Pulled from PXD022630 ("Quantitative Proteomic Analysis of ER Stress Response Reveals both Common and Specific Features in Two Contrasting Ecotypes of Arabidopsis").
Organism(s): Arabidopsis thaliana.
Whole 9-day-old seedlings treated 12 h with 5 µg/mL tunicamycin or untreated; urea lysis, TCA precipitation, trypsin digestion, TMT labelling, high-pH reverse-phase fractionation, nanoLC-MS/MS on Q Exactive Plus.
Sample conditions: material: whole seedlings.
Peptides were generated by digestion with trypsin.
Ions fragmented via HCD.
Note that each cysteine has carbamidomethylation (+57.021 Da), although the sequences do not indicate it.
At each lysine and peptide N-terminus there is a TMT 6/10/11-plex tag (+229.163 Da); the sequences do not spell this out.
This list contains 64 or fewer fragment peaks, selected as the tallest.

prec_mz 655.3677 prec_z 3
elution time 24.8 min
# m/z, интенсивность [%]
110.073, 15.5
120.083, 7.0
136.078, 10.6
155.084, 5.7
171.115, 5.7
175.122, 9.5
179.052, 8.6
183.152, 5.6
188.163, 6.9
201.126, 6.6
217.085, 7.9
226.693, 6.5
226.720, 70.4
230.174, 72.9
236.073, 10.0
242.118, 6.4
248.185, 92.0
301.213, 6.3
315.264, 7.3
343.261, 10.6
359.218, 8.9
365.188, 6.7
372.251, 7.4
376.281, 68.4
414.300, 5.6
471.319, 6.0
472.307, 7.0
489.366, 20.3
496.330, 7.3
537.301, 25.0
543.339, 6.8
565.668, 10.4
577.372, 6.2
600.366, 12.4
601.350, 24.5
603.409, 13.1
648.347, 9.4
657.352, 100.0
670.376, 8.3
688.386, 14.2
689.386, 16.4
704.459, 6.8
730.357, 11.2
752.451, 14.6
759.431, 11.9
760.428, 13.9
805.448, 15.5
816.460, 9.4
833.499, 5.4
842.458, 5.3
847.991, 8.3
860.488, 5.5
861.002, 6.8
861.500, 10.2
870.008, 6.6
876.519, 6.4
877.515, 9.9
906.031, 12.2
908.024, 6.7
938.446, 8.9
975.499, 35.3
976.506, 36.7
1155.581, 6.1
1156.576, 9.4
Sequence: EIESATDLGDTNIK
Posterior probability: 99%
PTMs: only the fixed ones | Monoisotopic mass: 1963.0515 Da | Error: +15.1 ppm | Explained intensity: 34% | Bond coverage: 12 of 13 | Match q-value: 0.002 | Measured neutral mass: 1963.081 Da
Interpreted peaks: 376.281 y1; 489.366 y2; 603.409 y3; 704.459 y4; 876.519 y6; 359.218 b1; 472.307 b2; 601.350 b3; 688.386 b4; 759.431 b5; 860.488 b6; 975.499 b7; 670.376 b4-H2O; 842.458 b6-H2O; 230.174 tag ion; 976.506 b7 isotope